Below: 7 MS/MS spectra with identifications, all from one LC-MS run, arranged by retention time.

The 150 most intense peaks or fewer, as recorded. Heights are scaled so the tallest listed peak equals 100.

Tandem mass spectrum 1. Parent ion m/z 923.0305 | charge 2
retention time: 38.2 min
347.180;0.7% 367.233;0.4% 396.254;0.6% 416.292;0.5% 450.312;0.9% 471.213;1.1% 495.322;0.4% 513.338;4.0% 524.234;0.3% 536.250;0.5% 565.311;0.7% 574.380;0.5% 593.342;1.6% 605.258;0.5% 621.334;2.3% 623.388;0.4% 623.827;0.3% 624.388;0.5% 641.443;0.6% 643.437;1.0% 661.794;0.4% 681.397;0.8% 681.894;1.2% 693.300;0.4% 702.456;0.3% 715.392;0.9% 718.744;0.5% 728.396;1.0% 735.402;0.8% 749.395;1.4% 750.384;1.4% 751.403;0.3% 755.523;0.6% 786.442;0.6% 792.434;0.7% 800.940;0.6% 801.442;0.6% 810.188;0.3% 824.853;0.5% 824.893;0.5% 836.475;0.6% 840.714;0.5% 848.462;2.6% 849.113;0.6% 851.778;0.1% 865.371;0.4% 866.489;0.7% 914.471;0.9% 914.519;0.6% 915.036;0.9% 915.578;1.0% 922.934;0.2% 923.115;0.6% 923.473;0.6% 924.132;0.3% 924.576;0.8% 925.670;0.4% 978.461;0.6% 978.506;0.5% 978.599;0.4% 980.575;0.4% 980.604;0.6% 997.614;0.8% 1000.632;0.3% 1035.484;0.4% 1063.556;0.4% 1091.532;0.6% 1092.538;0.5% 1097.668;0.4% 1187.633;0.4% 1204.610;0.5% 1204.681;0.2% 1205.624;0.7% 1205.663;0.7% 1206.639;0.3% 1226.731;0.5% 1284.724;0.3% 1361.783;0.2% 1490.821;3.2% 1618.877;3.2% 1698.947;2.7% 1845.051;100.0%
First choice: LIQEHQVENLKPAVVK
Confidence in the match: 0.90
Formula: C83H141N23O24; Precursor mass error: -3.0 ppm; Matched intensity: 79%; Residues the ladder does not order: E8-K11, A13-V15
Ions assigned: 513.338 [y5], 593.342 [a5], 621.334 [b5], 681.397 [y12(2+)], 681.894 [y12(2+) isotope], 715.392 [b12(2+)], 749.395 [b6], 800.940 [y14-18(2+)], 801.442 [y14-18(2+) isotope], 848.462 [b7], 866.489 [y15(2+)], 914.519 [parent-17(2+)], 980.575 [y9-17], 1361.783 [y12], 1490.821 [y13], 1618.877 [y14], 1698.947 [b15], 1845.051 [parent]

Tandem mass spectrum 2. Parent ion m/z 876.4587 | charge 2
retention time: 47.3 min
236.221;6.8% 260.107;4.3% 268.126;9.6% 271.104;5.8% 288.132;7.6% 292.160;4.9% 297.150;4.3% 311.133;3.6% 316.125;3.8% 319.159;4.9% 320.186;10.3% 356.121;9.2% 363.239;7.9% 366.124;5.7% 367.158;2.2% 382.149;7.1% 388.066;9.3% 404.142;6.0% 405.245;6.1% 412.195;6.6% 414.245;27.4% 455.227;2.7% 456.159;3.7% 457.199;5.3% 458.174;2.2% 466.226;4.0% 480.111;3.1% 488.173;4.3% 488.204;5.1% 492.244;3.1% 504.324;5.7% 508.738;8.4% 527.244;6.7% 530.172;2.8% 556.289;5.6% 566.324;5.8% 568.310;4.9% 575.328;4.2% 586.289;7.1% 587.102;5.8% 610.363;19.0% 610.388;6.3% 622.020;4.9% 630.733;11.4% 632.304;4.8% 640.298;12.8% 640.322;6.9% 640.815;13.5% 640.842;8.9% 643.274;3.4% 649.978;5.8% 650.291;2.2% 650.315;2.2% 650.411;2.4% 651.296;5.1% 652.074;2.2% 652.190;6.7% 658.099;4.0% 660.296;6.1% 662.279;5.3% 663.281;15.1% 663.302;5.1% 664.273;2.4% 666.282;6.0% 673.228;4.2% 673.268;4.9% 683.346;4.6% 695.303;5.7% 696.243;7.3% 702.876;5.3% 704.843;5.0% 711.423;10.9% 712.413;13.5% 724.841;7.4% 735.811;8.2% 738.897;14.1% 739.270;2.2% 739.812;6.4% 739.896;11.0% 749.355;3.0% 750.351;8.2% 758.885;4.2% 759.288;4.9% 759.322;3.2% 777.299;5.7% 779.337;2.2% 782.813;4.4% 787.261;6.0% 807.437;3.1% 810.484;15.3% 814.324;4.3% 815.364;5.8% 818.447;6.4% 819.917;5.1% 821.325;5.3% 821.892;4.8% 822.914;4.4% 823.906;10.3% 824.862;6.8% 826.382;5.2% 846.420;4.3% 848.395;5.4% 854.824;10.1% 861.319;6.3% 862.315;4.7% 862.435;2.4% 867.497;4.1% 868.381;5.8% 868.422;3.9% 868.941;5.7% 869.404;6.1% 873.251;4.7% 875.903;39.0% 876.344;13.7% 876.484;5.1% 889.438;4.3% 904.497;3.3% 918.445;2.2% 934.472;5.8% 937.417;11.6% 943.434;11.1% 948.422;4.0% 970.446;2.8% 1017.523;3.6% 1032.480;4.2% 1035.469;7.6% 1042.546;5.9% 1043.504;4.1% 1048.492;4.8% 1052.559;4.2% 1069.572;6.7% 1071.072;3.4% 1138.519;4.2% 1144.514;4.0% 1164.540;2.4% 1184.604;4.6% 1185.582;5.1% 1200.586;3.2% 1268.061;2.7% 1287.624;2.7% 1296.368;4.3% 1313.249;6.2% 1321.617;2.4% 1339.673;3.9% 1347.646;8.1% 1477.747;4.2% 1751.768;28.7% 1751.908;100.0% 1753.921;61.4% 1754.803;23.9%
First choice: LYKYDC(cam)VVTPVPAAR
Confidence in the match: 0.90
Formula: C80H126N20O22S; Precursor mass error: -2.7 ppm; Matched intensity: 19%; Residues the ladder does not order: Y2-K3, C6-V7, P10-V11, P12-R15
Ions assigned: 405.245 [b3], 414.245 [y4], 568.310 [b4], 610.363 [y6], 683.346 [b5], 711.423 [y7], 810.484 [y8], 819.917 [y14(2+)], 1052.559 [y10-17], 1069.572 [y10], 1184.604 [y11], 1347.646 [y12], 1751.908 [parent]

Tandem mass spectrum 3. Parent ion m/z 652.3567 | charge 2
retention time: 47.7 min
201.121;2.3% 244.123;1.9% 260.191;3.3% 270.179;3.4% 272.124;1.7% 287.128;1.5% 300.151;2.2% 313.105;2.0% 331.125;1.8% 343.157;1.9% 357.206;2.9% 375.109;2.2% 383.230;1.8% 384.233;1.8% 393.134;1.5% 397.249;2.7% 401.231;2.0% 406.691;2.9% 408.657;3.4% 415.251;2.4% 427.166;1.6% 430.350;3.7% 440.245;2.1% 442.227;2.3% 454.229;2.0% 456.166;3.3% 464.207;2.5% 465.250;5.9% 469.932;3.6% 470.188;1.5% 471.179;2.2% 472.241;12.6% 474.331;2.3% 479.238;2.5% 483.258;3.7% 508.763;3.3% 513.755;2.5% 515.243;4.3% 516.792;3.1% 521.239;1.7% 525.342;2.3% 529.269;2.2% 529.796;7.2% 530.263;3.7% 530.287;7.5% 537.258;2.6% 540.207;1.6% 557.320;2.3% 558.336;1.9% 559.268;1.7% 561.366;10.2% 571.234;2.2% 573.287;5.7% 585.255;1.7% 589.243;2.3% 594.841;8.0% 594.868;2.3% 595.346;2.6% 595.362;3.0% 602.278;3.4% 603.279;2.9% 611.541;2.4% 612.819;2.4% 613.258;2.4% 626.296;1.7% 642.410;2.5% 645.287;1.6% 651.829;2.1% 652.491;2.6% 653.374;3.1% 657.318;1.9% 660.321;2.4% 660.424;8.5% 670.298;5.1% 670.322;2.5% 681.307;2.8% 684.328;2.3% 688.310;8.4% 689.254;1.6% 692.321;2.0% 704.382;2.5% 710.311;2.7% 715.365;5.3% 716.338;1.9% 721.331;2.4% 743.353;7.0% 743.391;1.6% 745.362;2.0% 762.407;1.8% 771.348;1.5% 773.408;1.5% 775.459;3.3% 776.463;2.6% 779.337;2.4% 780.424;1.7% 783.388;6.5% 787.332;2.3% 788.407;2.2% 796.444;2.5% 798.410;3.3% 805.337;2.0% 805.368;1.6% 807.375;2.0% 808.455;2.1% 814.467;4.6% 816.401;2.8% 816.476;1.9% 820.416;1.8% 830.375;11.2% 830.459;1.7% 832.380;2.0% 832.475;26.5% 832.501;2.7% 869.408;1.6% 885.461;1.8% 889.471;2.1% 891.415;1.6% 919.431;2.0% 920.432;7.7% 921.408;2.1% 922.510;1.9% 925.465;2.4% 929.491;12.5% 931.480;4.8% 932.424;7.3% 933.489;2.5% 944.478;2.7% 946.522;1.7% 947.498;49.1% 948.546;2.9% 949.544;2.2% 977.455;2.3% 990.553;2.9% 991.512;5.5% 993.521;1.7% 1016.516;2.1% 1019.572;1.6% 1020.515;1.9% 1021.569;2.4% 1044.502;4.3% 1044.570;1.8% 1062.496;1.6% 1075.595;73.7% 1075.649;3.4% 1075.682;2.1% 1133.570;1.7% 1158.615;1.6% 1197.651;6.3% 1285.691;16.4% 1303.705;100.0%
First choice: DLKDGDVSLTLK
Confidence in the match: 0.99
Formula: C56H98N14O21; Precursor mass error: -3.3 ppm; Matched intensity: 54%; Residues the ladder does not order: L9-T10, L11-K12
Ions assigned: 201.121 [a2], 260.191 [y2], 272.124 [internal-GDV], 357.206 [b3], 406.691 [b8-18(2+)], 415.251 [internal-SLTL], 454.229 [b4-18], 465.250 [y9-18(2+)], 472.241 [b4], 474.331 [y4], 513.755 [b10-18(2+)], 529.269 [b5], 529.796 [y10-17(2+)], 561.366 [y5], 594.841 [y11(2+)], 595.346 [y11(2+) isotope], 642.410 [y6-18], 660.424 [y6], 743.353 [b7], 775.459 [y7], 776.463 [y7 isotope], 814.467 [y8-18], 830.375 [b8], 832.475 [y8], 925.465 [b9-18], 929.491 [y9-18], 947.498 [y9], 1016.516 [a10], 1044.502 [b10], 1075.595 [y10], 1303.705 [parent]

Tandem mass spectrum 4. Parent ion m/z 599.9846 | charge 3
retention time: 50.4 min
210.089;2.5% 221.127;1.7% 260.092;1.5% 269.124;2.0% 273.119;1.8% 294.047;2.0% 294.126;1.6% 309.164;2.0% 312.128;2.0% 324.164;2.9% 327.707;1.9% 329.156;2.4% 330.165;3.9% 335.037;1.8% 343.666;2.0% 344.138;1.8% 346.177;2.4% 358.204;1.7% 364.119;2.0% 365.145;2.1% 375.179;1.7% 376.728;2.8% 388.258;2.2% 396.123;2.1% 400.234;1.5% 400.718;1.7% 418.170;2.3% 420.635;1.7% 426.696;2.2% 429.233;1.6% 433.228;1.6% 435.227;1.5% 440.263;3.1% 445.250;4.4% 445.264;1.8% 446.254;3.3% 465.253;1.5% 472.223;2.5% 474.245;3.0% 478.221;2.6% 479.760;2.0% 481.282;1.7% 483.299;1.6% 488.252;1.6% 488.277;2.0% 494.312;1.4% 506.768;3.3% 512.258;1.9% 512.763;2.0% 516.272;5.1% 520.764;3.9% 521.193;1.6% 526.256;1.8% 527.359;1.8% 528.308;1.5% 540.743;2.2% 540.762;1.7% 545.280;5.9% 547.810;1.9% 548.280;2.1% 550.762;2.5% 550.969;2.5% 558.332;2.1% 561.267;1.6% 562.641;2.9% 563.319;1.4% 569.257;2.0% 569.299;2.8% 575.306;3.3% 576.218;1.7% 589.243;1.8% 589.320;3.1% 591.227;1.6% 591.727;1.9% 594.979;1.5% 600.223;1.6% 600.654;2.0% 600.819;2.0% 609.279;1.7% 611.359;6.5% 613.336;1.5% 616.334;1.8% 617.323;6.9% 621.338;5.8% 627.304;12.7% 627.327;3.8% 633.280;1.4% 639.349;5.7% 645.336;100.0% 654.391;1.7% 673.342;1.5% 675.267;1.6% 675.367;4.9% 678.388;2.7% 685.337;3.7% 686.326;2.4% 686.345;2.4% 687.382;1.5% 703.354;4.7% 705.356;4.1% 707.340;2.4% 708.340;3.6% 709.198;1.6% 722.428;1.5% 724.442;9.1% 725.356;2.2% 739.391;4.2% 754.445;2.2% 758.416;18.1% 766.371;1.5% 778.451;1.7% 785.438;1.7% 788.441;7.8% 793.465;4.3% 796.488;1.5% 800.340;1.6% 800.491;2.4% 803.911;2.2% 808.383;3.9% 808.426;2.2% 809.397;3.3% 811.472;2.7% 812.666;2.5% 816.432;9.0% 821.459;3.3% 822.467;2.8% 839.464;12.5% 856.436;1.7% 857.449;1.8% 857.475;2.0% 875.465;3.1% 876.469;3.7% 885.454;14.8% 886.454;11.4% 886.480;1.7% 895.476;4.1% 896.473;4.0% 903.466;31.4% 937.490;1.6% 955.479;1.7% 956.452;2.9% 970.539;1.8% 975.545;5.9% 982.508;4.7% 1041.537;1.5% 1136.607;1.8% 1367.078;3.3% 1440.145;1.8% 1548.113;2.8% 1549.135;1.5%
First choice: RAM(ox)VAASLSHLPLMER
Confidence in the match: 0.99
Formula: C76H132N24O22S2; Precursor mass error: -3.9 ppm; Matched intensity: 50%; Residues the ladder does not order: R1-M3, A6-S7, L13-R16
Ions assigned: 343.666 [b7-17(2+)], 375.179 [b3], 418.170 [y3-17], 446.254 [a4], 474.245 [b4], 481.282 [b5-64], 512.258 [b10-17(2+)], 512.763 [b10-17(2+) isotope], 520.764 [b10(2+)], 545.280 [b5], 548.280 [y4], 617.323 [b12-17(2+)], 627.327 [y11(2+)], 639.349 [b7-64], 645.336 [y5], 685.337 [b7-18], 686.326 [b7-17], 686.345 [b7-18 isotope], 703.354 [b7], 739.391 [b14-17(2+)], 758.416 [y6], 788.441 [a8], 803.911 [b15-17(2+)], 816.432 [b8], 839.464 [b9-64], 875.465 [a9], 885.454 [b9-18], 886.454 [b9-18 isotope], 895.476 [y7], 896.473 [y7 isotope], 903.466 [b9], 982.508 [y8]

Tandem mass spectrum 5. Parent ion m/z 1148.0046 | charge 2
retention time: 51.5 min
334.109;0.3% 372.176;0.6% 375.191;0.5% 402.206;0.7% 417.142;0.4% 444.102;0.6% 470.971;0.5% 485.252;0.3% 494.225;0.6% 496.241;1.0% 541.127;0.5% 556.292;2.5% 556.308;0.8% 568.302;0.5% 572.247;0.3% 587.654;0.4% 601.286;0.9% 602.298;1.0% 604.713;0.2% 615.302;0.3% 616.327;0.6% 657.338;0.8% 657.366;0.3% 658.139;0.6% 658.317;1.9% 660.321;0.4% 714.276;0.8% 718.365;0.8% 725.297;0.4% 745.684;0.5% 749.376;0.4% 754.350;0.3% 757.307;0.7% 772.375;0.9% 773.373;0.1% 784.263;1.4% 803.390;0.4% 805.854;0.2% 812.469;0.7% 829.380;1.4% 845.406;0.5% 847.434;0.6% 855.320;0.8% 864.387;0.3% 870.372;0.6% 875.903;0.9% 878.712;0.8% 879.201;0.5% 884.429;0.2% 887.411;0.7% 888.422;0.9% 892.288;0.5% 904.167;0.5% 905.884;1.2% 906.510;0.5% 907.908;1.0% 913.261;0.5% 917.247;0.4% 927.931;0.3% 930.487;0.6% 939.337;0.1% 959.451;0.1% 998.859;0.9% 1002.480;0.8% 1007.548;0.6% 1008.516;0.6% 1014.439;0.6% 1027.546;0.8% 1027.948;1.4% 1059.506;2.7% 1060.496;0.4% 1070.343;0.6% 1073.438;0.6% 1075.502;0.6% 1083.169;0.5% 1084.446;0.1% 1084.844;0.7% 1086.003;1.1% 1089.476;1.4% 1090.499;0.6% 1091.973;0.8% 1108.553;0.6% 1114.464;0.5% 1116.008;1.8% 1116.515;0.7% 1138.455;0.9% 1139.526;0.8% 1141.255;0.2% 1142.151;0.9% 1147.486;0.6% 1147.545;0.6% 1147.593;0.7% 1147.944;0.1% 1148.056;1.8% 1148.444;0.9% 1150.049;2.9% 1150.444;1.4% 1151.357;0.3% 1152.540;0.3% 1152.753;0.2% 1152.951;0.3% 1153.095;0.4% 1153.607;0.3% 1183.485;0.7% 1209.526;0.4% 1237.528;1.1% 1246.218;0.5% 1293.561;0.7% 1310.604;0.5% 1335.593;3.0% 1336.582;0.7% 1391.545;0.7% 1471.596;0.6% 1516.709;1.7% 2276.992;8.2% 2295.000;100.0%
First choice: LEELATDGMVM(ox)SDQTGPEEAR
Confidence in the match: 0.90
Formula: C92H151N25O39S2; Precursor mass error: -4.2 ppm; Matched intensity: 12%; Residues the ladder does not order: L1-E3, Q14-T15, P17-R21
Ions assigned: 372.176 [b3], 485.252 [b4], 556.292 [b5], 601.286 [y5], 657.338 [b6], 658.317 [y6], 725.297 [y13-17(2+)], 754.350 [b7-18], 772.375 [b7], 773.373 [b7 isotope], 829.380 [b8], 870.372 [y16(2+)], 887.411 [y8], 905.884 [y17(2+)], 1059.506 [b10], 1089.476 [y10], 1116.008 [parent-64(2+)], 1116.515 [parent-64(2+) isotope], 1293.561 [b12], 1335.593 [y12]

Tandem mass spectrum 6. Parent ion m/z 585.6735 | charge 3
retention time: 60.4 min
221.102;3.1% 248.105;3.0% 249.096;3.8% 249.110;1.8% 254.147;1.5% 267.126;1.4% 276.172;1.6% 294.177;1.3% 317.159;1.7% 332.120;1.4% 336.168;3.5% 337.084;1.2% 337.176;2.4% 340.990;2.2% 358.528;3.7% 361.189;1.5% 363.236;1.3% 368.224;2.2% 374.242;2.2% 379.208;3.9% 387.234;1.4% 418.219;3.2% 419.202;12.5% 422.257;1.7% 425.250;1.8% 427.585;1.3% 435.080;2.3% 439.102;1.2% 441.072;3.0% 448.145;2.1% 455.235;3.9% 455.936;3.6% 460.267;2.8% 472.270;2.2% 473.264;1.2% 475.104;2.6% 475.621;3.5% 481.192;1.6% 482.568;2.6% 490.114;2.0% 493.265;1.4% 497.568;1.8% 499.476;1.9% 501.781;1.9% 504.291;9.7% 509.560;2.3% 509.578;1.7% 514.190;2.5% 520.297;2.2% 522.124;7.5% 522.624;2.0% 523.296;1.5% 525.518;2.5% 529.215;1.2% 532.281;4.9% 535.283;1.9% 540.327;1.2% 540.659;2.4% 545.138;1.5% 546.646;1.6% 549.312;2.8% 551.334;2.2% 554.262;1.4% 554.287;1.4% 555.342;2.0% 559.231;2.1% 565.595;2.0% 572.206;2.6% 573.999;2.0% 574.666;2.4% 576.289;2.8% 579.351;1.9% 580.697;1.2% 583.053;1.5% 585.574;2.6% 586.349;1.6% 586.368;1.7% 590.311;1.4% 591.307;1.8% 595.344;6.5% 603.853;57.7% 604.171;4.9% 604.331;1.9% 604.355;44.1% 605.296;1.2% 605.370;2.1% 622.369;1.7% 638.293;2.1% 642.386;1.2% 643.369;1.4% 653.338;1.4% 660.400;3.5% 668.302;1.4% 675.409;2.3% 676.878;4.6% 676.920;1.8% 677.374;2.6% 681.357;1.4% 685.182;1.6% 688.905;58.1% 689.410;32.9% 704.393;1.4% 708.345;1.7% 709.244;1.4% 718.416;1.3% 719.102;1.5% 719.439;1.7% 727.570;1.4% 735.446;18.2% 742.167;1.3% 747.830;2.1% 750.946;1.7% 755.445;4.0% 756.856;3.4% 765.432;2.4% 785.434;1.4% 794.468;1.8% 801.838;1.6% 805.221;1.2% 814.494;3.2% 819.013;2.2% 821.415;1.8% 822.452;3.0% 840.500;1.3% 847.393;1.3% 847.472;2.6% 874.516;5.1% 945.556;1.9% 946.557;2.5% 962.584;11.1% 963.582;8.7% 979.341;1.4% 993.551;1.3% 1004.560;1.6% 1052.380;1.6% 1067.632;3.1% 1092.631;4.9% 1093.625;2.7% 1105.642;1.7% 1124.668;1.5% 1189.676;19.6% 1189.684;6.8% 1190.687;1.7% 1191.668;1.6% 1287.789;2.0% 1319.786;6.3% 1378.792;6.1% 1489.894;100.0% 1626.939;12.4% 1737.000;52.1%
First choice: QHLGIPFARPPVGPLR
Confidence in the match: 0.99
Formula: C82H131N25O18; Precursor mass error: -6.7 ppm; Matched intensity: 57%; Residues the ladder does not order: A8-R9, P10-R16
Ions assigned: 249.096 [b2-17], 254.147 [internal-PVG], 294.177 [internal-PPV], 368.224 [y7(2+)], 379.208 [b3], 418.219 [b4-18], 419.202 [b4-17], 425.250 [y4-17], 501.781 [b9-18(2+)], 532.281 [b5-17], 549.312 [b5], 555.342 [y10(2+)], 595.344 [y11-17(2+)], 603.853 [y11(2+)], 604.355 [y11(2+) isotope], 660.400 [y12(2+)], 676.878 [b13-18(2+)], 677.374 [b13-18(2+) isotope], 688.905 [y13(2+)], 689.410 [y13(2+) isotope], 718.416 [y7-17], 735.446 [y7], 874.516 [y8-17], 945.556 [y9-17], 962.584 [y9], 963.582 [y9 isotope], 1092.631 [y10-17], 1189.684 [y11-17], 1190.687 [y11-17 isotope], 1319.786 [y12], 1489.894 [y14], 1626.939 [y15]

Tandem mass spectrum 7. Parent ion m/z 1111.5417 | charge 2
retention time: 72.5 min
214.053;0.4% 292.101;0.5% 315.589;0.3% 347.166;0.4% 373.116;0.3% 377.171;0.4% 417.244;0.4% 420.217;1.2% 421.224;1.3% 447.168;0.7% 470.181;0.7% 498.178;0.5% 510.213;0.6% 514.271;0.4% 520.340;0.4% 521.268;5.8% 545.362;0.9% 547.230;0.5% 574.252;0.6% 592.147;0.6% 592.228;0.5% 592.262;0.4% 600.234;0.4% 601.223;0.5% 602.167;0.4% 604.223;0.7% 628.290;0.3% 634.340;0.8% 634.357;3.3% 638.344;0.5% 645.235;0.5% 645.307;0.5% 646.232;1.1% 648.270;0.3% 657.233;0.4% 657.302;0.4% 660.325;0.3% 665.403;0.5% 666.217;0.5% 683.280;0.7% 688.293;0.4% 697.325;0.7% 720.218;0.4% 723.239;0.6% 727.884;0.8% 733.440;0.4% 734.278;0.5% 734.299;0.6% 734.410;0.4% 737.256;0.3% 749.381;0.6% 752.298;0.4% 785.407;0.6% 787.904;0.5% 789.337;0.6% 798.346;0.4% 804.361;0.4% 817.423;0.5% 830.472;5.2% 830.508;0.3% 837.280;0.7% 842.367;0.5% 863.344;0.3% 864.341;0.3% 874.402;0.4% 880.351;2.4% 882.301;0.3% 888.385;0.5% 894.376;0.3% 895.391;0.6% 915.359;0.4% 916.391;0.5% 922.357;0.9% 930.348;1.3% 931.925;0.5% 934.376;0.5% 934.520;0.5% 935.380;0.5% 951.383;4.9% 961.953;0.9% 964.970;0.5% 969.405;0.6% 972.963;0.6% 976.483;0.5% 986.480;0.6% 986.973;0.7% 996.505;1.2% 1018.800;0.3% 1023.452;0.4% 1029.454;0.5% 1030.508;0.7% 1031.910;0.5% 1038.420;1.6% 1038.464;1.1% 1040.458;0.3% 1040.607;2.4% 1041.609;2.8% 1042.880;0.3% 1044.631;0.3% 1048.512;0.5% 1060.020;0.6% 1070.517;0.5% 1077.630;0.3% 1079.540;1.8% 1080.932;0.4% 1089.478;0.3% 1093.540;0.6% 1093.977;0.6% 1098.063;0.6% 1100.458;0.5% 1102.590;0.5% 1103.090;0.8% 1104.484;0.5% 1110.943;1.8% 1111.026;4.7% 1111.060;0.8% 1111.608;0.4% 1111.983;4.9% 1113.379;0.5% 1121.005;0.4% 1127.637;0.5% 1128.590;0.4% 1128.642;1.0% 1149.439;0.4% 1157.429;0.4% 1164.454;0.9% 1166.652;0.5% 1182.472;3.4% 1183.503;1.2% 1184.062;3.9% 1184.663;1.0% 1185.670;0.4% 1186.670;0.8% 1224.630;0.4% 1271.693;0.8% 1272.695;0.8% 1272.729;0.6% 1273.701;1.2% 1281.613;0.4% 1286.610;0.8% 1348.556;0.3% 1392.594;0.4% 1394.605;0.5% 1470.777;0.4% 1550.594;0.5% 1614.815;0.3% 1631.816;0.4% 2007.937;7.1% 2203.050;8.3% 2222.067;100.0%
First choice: TITM(ox)EC(cam)QASGSPLPVITWSK
Confidence in the match: 0.90
Formula: C96H156N24O32S2; Precursor mass error: -3.2 ppm; Matched intensity: 63%; Residues the ladder does not order: T1-I2, T3-E5, P12-L13, P14-V15, W18-K20
Ions assigned: 420.217 [y3], 521.268 [y4], 574.252 [b5-18], 592.262 [b5], 634.357 [y5], 688.293 [b6-64], 734.278 [b6-18], 752.298 [b6], 830.472 [y7], 880.351 [b7], 951.383 [b8], 1038.420 [b9], 1040.607 [y9], 1041.609 [y9 isotope], 1079.540 [parent-64(2+)], 1127.637 [y10], 1164.454 [b11-18], 1166.652 [y11-18], 1182.472 [b11], 1184.663 [y11], 1185.670 [y11 isotope], 1271.693 [y12], 1272.695 [y12 isotope], 1273.701 [y12 2nd isotope], 1392.594 [b13], 1470.777 [y14], 2007.937 [y18], 2222.067 [parent]

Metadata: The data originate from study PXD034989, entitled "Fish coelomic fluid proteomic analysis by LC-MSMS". Enzymatic digestion was performed using trypsin. Spectrometer: timsTOF Pro.